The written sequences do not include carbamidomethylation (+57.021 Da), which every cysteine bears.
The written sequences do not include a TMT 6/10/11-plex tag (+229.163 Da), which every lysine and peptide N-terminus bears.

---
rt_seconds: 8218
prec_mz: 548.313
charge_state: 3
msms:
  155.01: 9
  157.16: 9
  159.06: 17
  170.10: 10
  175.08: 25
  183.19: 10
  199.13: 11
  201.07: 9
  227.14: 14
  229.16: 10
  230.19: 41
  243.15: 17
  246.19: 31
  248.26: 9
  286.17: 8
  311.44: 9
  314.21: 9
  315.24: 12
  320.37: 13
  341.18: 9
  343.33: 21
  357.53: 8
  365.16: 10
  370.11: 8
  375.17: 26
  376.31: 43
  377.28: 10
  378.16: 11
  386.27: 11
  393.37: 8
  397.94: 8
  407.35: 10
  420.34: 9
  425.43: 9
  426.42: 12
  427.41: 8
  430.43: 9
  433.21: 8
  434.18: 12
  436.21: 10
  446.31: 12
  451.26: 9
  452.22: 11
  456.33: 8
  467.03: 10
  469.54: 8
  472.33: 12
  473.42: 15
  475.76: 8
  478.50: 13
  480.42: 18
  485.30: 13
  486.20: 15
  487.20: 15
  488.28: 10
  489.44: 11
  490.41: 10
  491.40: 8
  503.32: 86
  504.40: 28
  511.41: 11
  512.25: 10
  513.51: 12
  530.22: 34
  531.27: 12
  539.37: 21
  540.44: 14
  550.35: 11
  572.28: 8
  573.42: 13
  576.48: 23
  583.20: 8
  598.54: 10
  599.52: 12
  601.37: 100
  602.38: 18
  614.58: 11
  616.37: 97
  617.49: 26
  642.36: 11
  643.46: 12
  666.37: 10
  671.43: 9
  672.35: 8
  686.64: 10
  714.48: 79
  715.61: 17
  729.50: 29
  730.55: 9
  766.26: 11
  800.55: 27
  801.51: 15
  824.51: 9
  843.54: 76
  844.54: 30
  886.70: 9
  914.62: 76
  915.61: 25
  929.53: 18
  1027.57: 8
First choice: IEELEALLQEAR (confidence 99%)
Modified residues: only the fixed ones
Elemental formula: C69[13C]4H124N17[15N]O24
Matched intensity: 52%
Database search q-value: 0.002
Protein: Kinesin-like protein KIF20A (KIF20A, O95235)
Position in protein: 648-659
Taxon: Homo sapiens
Assignments: 157.16: y1-H2O | 175.08: y1 | 229.16: y2-NH3 | 246.19: y2 | 343.33: b1 | 375.17: y3 | 456.33: y8-H2O^2+ | 472.33: b2 | 485.30: y4-H2O | 503.32: y4 | 504.40: y4 isotope | 573.42: a3 | 601.37: b3 | 602.38: b3 isotope | 616.37: y5 | 617.49: y5 isotope | 714.48: b4 | 715.61: b4 isotope | 729.50: y6 | 730.55: y6 isotope | 800.55: y7 | 801.51: y7 isotope | 843.54: b5 | 844.54: b5 isotope | 914.62: b6 | 915.61: b6 isotope | 929.53: y8 | 1027.57: b7

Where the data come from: Sample species: Homo sapiens. Proteins were digested with trypsin. For these measurements the instrument was Orbitrap Fusion and fragmentation was done by HCD. Expect fragment mass errors of up to 0.5 m/z.